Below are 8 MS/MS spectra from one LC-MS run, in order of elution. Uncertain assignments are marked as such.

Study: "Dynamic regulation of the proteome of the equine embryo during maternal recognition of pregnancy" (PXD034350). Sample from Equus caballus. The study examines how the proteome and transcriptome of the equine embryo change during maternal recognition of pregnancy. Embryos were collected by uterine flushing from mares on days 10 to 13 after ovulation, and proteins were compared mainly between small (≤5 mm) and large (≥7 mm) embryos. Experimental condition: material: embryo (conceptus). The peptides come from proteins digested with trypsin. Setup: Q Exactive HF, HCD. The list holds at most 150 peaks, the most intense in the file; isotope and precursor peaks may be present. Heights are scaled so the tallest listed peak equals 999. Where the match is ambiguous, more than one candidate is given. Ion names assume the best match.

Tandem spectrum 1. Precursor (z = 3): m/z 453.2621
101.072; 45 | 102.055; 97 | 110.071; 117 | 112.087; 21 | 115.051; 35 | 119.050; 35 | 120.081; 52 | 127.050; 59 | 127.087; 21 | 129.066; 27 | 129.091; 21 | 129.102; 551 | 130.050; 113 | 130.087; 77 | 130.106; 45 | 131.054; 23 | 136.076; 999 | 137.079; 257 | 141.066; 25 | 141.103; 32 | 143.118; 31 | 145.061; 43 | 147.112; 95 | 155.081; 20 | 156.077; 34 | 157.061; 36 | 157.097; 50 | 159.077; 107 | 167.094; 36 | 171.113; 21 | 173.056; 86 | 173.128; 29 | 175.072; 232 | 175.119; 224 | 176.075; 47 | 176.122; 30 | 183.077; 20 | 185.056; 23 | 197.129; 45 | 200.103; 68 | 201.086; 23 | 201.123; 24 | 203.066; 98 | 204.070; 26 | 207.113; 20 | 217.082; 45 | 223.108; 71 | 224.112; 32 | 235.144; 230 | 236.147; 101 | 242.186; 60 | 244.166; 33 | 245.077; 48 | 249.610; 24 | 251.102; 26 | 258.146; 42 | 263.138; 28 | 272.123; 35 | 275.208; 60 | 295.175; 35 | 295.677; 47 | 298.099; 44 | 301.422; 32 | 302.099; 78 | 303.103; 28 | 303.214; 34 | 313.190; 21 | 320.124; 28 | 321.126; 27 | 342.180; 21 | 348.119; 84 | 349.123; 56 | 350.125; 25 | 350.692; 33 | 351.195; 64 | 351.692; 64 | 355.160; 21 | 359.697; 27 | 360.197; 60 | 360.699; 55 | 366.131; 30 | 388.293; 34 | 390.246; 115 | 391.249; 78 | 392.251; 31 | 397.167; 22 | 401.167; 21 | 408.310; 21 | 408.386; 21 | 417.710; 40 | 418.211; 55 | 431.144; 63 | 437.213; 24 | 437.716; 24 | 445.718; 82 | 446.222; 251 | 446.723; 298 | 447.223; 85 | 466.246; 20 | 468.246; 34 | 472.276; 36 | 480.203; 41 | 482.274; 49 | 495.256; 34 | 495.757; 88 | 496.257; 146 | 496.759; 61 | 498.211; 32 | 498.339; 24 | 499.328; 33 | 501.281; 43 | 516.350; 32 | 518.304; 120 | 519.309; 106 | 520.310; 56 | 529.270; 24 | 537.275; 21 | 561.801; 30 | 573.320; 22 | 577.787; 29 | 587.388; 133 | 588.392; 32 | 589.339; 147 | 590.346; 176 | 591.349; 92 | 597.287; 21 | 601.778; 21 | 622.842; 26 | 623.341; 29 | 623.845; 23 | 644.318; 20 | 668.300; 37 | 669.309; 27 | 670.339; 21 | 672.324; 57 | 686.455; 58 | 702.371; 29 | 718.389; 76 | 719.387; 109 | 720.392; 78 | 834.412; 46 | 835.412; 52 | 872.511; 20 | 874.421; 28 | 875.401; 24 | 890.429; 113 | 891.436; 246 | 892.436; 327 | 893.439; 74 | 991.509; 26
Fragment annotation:
  147.112 y1
  275.208 y2
  388.293 y3
  516.350 y4
  587.388 y5
  686.455 y6
  872.511 y7
  501.281 y8^2+
  622.842 y10^2+
  242.186 b2
  672.324 b5
  129.102 y1-18
  130.087 y1-17
  498.339 y4-18
  499.328 y4-17
  468.246 b4-18
  101.072 imm. Q
  102.055 imm. E
  130.106 y1-18 13C
  588.392 y5 13C
  623.341 y10^2+ 13C
  623.845 y10^2+ 13C2
Leading candidate: LKDEE(cam)VAQLKK
Confidence: 30%
Runners-up: LKDE(cam)EVAQLKK (10%)
The peaks do not settle the modification site.

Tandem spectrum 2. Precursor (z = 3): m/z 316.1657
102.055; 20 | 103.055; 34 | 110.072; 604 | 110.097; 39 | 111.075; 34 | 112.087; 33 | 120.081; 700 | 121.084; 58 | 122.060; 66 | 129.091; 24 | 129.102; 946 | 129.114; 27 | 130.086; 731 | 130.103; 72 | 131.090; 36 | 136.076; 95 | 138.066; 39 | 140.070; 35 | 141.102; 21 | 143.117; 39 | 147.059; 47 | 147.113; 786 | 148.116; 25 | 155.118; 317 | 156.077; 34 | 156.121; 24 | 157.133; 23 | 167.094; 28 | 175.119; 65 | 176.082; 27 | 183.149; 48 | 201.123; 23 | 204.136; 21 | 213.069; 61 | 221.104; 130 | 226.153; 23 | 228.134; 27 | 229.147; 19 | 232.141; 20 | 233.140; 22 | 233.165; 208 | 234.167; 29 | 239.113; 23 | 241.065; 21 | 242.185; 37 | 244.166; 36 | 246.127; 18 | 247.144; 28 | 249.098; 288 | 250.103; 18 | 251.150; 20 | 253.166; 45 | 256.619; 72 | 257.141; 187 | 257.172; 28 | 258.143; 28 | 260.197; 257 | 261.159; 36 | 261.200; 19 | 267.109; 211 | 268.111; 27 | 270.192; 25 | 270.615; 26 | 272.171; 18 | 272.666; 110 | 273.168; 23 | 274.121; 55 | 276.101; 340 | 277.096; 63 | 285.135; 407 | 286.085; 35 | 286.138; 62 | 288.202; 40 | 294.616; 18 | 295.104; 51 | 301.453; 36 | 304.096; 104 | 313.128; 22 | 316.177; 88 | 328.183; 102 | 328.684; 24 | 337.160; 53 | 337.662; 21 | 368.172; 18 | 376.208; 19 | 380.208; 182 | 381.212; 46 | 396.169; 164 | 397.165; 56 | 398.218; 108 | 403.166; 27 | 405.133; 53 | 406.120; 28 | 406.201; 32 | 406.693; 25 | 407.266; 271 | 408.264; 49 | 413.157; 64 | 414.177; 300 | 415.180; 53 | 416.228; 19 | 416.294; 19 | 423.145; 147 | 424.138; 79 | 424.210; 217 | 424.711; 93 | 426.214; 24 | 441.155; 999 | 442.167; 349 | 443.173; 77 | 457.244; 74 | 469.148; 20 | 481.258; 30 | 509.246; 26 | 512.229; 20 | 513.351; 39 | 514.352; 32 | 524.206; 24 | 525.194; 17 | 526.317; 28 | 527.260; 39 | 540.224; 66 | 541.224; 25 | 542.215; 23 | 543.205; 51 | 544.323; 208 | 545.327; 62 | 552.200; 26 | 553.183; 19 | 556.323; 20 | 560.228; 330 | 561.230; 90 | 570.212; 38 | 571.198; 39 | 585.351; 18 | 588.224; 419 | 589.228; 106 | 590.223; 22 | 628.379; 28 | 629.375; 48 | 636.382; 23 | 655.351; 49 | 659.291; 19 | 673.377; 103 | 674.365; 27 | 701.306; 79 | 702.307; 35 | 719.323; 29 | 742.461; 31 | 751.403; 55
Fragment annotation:
  147.113 y1
  260.197 y2
  407.266 y3
  204.136 y3^2+
  544.323 y4
  272.666 y4^2+
  274.121 b2
  403.166 b3
  540.224 b4
  270.615 b4^2+
  129.102 y1-18
  130.086 y1-17
  242.185 y2-18
  526.317 y4-18
  655.351 y5-18
  328.183 y5-18^2+
  246.127 a2
  512.229 a4
  396.169 int(EHF-18)
  398.218 int(HFI)
  414.177 int(EHF)
  527.260 int(EHFI)
  102.055 imm. E
  110.072 imm. H
  120.081 imm. F
  111.075 imm. H 13C
  121.084 imm. F 13C
  131.090 y1-17 13C
  148.116 y1 13C
  261.200 y2 13C
  273.168 y4^2+ 13C
  328.684 y5-18^2+ 13C
  415.180 int(EHF) 13C
  541.224 b4 13C
  545.327 y4 13C
Leading candidate: (carb)-VMEHFIK
Confidence: 70%

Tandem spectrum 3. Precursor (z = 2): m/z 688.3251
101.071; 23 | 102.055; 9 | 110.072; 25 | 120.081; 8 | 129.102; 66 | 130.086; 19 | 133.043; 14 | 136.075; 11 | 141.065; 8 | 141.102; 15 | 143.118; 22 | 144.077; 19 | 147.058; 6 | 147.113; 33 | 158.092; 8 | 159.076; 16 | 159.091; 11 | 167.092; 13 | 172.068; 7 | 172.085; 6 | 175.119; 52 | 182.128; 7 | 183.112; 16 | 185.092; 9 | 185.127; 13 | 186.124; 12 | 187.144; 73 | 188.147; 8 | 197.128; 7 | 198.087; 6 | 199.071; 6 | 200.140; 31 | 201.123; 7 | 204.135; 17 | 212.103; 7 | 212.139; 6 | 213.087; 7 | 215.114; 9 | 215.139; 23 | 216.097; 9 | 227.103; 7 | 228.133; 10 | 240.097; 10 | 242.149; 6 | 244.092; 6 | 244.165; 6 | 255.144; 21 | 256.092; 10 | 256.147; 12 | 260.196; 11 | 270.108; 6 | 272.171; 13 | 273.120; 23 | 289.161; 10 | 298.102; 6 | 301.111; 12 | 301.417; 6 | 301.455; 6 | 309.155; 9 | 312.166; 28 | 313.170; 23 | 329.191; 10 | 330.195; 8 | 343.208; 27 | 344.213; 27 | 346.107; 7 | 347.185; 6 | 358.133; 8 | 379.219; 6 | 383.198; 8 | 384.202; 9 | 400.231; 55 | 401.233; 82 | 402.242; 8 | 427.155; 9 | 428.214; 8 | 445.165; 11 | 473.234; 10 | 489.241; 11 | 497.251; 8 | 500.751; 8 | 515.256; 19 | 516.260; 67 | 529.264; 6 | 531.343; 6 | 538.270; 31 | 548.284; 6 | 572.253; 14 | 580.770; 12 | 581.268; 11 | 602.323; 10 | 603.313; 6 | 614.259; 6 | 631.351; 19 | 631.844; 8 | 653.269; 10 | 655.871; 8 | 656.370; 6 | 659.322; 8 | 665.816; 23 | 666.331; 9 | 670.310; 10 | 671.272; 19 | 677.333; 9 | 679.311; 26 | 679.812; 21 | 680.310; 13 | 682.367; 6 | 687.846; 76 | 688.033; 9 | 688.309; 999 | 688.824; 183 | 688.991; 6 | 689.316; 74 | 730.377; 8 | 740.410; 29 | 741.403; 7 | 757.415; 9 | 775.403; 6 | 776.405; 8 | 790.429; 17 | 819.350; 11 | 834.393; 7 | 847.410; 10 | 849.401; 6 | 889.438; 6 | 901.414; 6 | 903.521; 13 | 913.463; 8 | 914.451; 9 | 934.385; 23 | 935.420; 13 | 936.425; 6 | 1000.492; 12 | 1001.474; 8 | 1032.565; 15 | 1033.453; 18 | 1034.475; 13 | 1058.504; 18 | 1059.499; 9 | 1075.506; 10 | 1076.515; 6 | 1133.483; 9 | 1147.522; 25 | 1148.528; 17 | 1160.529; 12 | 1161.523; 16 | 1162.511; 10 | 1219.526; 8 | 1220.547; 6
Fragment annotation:
  175.119 y1
  489.241 y4
  934.385 y8
  1033.453 y9
  1161.523 y10
  215.139 b2
  158.092 y1-17
  215.114 y2-17
  572.253 y10-18^2+
  197.128 b2-18
  187.144 a2
  101.071 imm. Q
  188.147 a2 13C
Leading candidate: TIQVDNTDAE(cam)GR
Confidence: 65%

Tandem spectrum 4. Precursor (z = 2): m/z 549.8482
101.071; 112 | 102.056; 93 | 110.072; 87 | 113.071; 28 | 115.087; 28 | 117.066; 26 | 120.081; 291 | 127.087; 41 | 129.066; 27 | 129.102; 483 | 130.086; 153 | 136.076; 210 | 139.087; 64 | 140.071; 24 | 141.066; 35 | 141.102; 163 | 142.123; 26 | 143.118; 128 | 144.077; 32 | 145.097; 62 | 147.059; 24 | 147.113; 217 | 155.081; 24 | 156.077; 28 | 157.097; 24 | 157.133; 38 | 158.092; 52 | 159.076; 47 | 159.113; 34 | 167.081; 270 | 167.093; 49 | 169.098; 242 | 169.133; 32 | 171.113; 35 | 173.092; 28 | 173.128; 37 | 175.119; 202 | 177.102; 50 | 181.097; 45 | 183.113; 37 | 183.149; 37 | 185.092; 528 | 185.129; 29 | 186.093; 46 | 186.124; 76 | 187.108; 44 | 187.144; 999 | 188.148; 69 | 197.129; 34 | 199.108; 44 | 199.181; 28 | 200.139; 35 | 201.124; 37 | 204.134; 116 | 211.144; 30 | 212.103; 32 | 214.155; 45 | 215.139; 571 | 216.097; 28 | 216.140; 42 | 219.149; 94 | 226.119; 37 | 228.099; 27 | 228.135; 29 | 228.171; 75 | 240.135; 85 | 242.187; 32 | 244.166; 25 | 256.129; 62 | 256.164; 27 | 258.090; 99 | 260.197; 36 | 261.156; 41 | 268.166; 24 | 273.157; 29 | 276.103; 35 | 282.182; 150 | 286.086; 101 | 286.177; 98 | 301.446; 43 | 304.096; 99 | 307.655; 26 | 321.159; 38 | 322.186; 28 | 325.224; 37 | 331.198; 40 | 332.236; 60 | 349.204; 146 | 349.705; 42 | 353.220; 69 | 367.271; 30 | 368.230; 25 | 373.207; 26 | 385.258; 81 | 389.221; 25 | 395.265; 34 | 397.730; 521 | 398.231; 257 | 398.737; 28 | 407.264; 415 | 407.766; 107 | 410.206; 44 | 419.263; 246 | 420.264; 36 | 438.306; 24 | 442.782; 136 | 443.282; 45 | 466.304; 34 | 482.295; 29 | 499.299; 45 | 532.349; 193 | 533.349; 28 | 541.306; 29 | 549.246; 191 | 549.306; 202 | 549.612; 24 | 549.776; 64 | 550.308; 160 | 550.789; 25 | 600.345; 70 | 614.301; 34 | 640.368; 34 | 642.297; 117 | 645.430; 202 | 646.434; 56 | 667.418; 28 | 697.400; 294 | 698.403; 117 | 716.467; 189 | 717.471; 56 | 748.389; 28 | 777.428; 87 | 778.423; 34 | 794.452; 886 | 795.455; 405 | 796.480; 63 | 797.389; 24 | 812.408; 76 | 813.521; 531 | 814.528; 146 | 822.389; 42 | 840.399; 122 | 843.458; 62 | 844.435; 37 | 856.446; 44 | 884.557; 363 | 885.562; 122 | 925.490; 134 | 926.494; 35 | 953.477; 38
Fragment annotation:
  147.113 y1
  419.263 y3
  532.349 y4
  645.430 y5
  716.467 y6
  813.521 y7
  407.264 y7^2+
  884.557 y8
  442.782 y8^2+
  215.139 b2
  286.177 b3
  129.102 y1-18
  130.086 y1-17
  197.129 b2-18
  268.166 b3-18
  187.144 a2
  240.135 int(APA)
  282.182 int(IAP)
  353.220 int(IAPA)
  395.265 int(PALI)
  482.295 int(PALIS)
  667.418 int(PALISK(cam))
  188.148 a2 13C
  407.766 y7^2+ 13C
  420.264 y3 13C
  443.282 y8^2+ 13C
  533.349 y4 13C
  646.434 y5 13C
  717.471 y6 13C
  814.528 y7 13C
  885.562 y8 13C
Leading candidate: TIAPALISK(cam)K
Confidence: 75%

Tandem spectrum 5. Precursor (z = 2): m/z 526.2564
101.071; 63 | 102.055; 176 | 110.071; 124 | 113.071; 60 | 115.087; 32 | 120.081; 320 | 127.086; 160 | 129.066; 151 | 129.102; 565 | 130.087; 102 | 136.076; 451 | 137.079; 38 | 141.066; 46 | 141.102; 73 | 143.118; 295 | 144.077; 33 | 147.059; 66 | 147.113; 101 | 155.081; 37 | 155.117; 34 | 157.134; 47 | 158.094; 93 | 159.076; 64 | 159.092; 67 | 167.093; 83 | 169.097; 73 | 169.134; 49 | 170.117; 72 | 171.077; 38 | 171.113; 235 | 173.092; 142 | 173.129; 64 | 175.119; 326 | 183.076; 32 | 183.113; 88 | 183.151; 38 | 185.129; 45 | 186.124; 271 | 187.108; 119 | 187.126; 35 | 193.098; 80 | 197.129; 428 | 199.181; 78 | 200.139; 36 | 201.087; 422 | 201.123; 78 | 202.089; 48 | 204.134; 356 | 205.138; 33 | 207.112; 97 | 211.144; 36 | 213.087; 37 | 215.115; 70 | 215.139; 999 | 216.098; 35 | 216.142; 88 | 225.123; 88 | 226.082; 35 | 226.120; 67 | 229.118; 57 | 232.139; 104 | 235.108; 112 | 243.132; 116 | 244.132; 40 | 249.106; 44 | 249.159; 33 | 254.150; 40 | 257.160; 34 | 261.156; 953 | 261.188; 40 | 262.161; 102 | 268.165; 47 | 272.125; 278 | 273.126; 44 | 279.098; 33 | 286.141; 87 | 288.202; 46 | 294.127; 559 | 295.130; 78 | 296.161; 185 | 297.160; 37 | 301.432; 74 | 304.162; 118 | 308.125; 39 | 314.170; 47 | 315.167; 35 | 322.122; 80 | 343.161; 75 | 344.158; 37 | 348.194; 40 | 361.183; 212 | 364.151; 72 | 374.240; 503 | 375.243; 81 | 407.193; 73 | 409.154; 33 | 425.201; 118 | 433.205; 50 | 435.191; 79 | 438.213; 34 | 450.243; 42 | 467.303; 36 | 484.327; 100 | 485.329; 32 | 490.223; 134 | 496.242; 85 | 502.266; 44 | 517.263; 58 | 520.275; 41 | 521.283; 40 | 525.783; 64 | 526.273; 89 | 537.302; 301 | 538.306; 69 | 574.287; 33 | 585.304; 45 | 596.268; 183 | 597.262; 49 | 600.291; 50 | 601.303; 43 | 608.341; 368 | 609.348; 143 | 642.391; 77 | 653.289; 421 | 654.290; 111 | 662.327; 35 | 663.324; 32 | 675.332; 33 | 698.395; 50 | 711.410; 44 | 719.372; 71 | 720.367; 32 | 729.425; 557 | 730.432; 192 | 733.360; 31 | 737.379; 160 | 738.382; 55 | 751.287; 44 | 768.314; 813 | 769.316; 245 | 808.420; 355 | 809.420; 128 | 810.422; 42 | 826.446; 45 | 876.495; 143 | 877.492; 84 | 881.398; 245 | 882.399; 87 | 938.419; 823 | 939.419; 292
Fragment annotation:
  175.119 y1
  361.183 y2
  490.223 y3
  653.289 y4
  768.314 y5
  881.398 y6
  938.419 y7
  171.113 b2
  158.094 y1-17
  344.158 y2-17
  751.287 y5-17
  143.118 a2
  286.141 int(GLD)
  102.055 imm. E
  136.076 imm. Y
  137.079 imm. Y 13C
  654.290 y4 13C
  769.316 y5 13C
  882.399 y6 13C
  939.419 y7 13C
Leading candidate: LGLDYEE(cam)R
Confidence: 55%
Runners-up: LGLDYE(cam)ER (15%)
The peaks do not settle the modification site.

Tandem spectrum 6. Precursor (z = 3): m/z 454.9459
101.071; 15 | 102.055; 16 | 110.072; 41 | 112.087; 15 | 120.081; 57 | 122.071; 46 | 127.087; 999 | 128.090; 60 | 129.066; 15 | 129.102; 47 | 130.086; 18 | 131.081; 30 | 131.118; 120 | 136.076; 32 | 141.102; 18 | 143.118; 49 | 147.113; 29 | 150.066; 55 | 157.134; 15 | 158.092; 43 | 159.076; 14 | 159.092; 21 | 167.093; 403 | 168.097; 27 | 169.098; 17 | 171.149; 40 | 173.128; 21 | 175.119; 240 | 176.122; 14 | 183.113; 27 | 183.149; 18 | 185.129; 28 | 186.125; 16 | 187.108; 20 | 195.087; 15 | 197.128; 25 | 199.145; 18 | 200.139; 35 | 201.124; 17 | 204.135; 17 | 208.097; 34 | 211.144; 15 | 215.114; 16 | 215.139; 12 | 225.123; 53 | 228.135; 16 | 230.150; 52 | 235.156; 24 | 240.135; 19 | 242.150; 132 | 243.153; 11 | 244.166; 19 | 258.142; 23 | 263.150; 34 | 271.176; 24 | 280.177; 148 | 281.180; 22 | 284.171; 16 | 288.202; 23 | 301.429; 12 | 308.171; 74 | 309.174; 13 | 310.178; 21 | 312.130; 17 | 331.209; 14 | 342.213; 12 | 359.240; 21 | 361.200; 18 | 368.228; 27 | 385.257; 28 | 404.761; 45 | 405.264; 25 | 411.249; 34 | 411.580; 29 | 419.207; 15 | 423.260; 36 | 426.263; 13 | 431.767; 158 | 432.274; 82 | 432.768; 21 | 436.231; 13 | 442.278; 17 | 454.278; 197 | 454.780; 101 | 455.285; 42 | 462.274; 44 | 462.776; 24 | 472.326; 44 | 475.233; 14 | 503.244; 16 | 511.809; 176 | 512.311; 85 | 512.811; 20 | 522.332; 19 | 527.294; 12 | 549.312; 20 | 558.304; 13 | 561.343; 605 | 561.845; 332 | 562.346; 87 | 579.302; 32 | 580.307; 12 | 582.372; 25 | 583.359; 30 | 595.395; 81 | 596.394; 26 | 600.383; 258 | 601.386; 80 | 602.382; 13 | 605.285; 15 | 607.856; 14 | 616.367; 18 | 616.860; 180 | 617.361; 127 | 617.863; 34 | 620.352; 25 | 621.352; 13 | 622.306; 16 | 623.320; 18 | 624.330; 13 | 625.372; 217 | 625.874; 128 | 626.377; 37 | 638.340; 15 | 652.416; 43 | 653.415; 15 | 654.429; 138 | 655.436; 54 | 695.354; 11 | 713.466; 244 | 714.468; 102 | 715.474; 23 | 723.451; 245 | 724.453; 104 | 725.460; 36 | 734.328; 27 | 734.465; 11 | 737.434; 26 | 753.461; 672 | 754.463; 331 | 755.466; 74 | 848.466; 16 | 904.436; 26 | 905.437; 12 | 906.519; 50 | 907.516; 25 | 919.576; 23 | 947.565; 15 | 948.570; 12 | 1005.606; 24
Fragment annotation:
  175.119 y1
  288.202 y2
  385.257 y3
  595.395 y5
  462.274 y7^2+
  511.809 y8^2+
  561.343 y9^2+
  625.372 y10^2+
  242.150 b2
  158.092 y1-17
  271.176 y2-17
  368.228 y3-17
  734.465 y6-17
  906.519 y7-17
  616.367 y10-18^2+
  616.860 y10-17^2+
  225.123 b2-17
  423.260 b4-17
  848.466 b7-17
  527.294 int(VVD(cam)R)
  101.071 imm. Q
  112.087 imm. R-17
  176.122 y1 13C
  243.153 b2 13C
  462.776 y7^2+ 13C
  512.311 y8^2+ 13C
  512.811 y8^2+ 13C2
  561.845 y9^2+ 13C
  562.346 y9^2+ 13C2
  596.394 y5 13C
  617.361 y10-17^2+ 13C
  617.863 y10-17^2+ 13C2
  625.874 y10^2+ 13C
  626.377 y10^2+ 13C2
  907.516 y7-17 13C
Leading candidate: LQVVD(cam)RPLPIR
Confidence: 30%

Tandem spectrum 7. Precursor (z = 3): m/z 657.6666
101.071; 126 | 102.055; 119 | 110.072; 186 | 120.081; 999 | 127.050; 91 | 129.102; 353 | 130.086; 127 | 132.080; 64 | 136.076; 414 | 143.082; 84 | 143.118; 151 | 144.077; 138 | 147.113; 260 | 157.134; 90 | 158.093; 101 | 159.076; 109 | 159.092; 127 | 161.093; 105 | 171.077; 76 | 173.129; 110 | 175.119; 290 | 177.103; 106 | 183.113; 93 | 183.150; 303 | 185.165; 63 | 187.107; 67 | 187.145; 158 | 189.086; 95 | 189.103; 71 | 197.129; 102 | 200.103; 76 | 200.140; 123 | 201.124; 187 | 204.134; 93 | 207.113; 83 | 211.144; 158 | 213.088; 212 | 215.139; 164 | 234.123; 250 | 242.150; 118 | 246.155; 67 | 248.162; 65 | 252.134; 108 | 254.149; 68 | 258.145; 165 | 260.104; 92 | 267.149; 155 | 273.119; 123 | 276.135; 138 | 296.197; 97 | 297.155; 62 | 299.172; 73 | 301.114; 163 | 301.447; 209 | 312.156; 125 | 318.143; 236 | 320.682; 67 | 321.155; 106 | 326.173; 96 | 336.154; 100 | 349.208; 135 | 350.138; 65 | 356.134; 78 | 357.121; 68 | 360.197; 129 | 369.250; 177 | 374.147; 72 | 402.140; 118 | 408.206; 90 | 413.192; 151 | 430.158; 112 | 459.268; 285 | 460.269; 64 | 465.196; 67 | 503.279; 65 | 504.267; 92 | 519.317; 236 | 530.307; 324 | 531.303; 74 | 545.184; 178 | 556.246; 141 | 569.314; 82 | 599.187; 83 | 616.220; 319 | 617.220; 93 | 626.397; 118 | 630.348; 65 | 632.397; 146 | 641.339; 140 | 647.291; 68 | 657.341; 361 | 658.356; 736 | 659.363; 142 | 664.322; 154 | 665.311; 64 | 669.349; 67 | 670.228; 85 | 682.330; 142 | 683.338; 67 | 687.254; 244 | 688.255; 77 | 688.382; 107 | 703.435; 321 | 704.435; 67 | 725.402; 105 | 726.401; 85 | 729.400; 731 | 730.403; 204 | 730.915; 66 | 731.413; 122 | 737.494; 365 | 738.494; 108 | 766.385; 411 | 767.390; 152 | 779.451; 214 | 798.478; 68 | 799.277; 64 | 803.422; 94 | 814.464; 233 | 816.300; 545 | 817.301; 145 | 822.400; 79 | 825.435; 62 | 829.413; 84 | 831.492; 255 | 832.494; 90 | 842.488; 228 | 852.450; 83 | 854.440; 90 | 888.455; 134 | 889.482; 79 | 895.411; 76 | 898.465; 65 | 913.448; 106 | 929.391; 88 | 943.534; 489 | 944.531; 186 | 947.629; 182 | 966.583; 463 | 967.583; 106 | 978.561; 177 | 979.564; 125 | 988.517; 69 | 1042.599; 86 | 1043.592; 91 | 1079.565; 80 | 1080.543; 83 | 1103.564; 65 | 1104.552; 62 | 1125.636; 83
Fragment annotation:
  175.119 y1
  246.155 y2
  360.197 y3
  459.268 y4
  530.307 y5
  729.400 y7
  842.488 y8
  943.534 y9
  1042.599 y10
  301.114 b2
  430.158 b3
  545.184 b4
  616.220 b5
  687.254 b6
  816.300 b7
  929.391 b8
  158.093 y1-17
  641.339 y6-17
  599.187 b5-17
  670.228 b6-17
  799.277 b7-17
  144.077 a1
  273.119 a2
  299.172 int(QAV)
  101.071 imm. Q
  102.055 imm. E
  460.269 y4 13C
  617.220 b5 13C
  688.255 b6 13C
  730.403 y7 13C
  731.413 y7 13C2
  817.301 b7 13C
  944.531 y9 13C
Leading candidate: (cam)-NEEDAAELVTLAQAVNAR
Confidence: 35%
Runners-up: NE(cam)EDAAELVTLAQAVNAR (35%)
The peaks do not settle the modification site.

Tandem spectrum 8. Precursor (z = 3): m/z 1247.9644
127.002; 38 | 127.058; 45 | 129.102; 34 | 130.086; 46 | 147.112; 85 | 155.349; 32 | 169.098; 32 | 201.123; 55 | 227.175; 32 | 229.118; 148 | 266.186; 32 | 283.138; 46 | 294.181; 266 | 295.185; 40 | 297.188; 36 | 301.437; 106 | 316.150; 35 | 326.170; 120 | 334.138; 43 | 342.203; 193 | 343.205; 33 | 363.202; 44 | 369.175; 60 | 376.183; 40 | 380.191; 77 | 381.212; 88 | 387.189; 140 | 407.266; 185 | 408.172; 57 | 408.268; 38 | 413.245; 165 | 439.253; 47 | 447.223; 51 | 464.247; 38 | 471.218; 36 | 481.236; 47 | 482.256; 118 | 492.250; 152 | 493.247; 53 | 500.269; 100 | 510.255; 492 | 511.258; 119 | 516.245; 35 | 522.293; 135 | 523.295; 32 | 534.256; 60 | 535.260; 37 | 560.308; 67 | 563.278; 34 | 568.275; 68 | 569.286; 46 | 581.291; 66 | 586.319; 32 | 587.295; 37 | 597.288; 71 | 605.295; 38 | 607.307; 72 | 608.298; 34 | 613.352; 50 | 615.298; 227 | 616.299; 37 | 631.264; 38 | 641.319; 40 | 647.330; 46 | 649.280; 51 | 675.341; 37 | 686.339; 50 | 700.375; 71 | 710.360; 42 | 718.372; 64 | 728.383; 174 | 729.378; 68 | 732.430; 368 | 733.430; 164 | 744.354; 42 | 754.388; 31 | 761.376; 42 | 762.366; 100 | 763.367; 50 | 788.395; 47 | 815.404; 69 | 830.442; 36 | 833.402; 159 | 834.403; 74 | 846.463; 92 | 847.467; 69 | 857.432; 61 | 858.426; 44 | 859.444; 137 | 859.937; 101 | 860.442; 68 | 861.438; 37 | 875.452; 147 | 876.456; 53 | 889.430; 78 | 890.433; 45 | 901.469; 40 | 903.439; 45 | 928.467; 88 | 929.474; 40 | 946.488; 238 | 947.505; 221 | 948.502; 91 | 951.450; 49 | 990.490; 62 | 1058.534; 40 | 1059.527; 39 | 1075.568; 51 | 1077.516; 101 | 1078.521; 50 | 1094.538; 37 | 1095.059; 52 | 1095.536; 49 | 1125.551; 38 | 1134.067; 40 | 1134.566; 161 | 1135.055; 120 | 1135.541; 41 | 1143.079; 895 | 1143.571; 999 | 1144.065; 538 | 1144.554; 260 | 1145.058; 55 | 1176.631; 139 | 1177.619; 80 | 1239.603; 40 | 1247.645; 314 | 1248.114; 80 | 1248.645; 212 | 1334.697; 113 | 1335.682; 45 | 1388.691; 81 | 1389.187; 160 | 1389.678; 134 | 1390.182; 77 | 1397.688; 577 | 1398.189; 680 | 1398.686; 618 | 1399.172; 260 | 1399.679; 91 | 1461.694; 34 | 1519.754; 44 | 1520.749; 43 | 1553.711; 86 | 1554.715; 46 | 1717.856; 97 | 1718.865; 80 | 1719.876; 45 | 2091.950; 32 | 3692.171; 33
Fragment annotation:
  147.112 y1
  294.181 y2
  407.266 y3
  522.293 y4
  732.430 y6
  846.463 y7
  947.505 y8
  1075.568 y9
  1176.631 y10
  1334.697 y12
  1519.754 y14
  1717.856 y16
  859.444 y16^2+
  1094.538 y21^2+
  1143.079 y22^2+
  1397.688 y27^2+
  229.118 b2
  342.203 b3
  413.245 b4
  500.269 b5
  615.298 b6
  728.383 b7
  875.452 b8
  946.488 b9
  129.102 y1-18
  130.086 y1-17
  1058.534 y9-17
  1134.067 y22-18^2+
  1134.566 y22-17^2+
  1388.691 y27-18^2+
  1389.187 y27-17^2+
  482.256 b5-18
  597.288 b6-18
  710.360 b7-18
  857.432 b8-18
  928.467 b9-18
  201.123 a2
  169.098 int(AP)
  227.175 int(LL)
  283.138 int(PGQ)
  316.150 int(SDI)
  326.170 int(PLD)
  380.191 int(PPGQ)
  381.212 int(PPVS)
  387.189 int(LASD)
  439.253 int(PLDL)
  447.223 int(DIFA)
  471.218 int(PGQTS)
  510.255 int(PPVSE)
  568.275 int(PPGQTS)
  586.319 int(PLDLF)
  607.307 int(PPVSEP)
  295.185 y2 13C
  343.205 b3 13C
  408.268 y3 13C
  511.258 int(PPVSE) 13C
  523.295 y4 13C
  616.299 b6 13C
  733.430 y6 13C
  847.467 y7 13C
  876.456 b8 13C
  929.474 b9-18 13C
  948.502 y8 13C
  1143.571 y22^2+ 13C
  1144.065 y22^2+ 13C2
  1389.678 y27-17^2+ 13C
  1390.182 y27-17^2+ 13C2
  1398.189 y27^2+ 13C
  1398.686 y27^2+ 13C2
  1520.749 y14 13C
  1718.865 y16 13C
  1719.876 y16 13C2
Leading candidate: DLLASDIFAPPVSEPPGQTSPTGQSATQTNPLDLFK as its M+2 isotope
Confidence: 99%